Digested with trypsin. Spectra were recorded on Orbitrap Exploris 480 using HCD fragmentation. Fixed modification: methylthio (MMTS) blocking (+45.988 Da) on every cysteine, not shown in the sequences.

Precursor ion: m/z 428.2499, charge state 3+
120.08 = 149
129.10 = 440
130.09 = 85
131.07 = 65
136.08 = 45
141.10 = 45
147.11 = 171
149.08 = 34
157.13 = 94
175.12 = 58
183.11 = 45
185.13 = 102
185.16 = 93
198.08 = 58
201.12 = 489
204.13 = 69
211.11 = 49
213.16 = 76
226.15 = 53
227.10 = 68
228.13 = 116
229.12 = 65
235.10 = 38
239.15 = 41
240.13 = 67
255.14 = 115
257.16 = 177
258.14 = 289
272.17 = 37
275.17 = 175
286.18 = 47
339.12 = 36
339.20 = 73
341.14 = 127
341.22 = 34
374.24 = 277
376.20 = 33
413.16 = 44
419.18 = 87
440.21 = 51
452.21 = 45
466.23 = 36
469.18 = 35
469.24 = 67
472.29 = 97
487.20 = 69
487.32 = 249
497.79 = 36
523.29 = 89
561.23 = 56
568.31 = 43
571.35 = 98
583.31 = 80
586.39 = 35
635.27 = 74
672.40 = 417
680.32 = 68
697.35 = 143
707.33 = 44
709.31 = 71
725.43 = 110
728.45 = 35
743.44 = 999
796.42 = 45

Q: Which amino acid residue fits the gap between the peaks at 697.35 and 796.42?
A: The residue mass of valine (V) is 99.07, which matches the gap of 99.07.

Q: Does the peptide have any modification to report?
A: No, nothing to report.

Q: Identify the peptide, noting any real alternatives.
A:
1. DLKPENVLVQK (99%)

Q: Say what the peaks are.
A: y1 = 147.11; y2 = 275.17; y3 = 374.24; y4 = 487.32; y5 = 586.39; b2 = 229.12; b5 = 583.31; b6 = 697.35; b7 = 796.42; y1-H2O = 129.10; y1-NH3 = 130.09; y2-H2O = 257.16; y2-NH3 = 258.14; b2-H2O = 211.11; b3-H2O = 339.20; b6-NH3 = 680.32; a2 = 201.12; internal-PEN = 341.14; internal-LVQ = 341.22; internal-PENV = 440.21; internal-KPEN = 469.24

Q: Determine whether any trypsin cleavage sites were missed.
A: No site was missed.

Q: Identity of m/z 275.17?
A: The peak at m/z 275.17 comes from y2, that is, the last 2 residues (QK), charge 1+.

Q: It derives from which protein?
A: non-specific serine/threonine protein kinase (AXG93_2587s1380, A0A176WSA1), residues 904 to 914.